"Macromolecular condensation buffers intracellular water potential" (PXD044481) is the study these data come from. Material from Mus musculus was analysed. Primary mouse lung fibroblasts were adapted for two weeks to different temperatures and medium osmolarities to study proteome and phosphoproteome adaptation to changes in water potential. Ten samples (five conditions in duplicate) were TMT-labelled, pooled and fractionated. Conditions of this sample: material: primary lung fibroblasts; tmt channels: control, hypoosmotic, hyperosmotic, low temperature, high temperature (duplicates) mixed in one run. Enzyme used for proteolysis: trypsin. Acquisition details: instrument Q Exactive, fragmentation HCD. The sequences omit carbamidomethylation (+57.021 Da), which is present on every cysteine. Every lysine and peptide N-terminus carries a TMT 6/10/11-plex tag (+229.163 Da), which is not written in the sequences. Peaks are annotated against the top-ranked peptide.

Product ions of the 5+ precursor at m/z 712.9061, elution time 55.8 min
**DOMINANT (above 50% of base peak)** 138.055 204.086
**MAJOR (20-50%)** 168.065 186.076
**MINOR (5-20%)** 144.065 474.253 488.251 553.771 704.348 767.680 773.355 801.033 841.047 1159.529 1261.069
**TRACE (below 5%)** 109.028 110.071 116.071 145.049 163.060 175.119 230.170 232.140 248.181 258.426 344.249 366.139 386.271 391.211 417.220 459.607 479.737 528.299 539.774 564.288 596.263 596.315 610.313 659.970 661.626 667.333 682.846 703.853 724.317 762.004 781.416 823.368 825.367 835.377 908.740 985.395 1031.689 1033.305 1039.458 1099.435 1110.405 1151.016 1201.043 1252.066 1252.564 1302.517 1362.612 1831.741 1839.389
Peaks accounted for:
- 175.119: y1 +R
- 232.140: y2 +G
- 417.220: y4 +GQ
- 564.288: y5 +F
- 724.317: y6 +C
- 825.367: y7 +T
- 985.395: y8 +C
- 1099.435: y9 +N
- 386.271: b1 +R
- 781.416: b4 +HEE
- 391.211: b4^2+
- 488.251: b6^2+ +GH
- 553.771: b7^2+ +M
- 610.313: b8^2+ +L
- 667.333: b9^2+ +N
- 479.737: b6-NH3^2+
- 138.055: oxonium HexNAc fragment
- 144.065: oxonium HexNAc fragment
- 168.065: oxonium HexNAc-2H2O
- 186.076: oxonium HexNAc-H2O
- 204.086: oxonium HexNAc
- 366.139: oxonium HexHexNAc
- 773.355: Y0^3+
- 841.047: Y1^3+
- 908.740: Y2^3+
- 1159.529: Y0^2+
- 1261.069: Y1^2+
- 1362.612: Y2^2+
- 110.071: immonium H
- 230.170: tag ion
Ranked matches:
- RHEEGHMLNCTCFGQGR plus an N-glycan near 1241 Da; its composition is open, taking the precursor as the M+1 isotope peak, probability 90%
Measured neutral mass: 3559.494 Da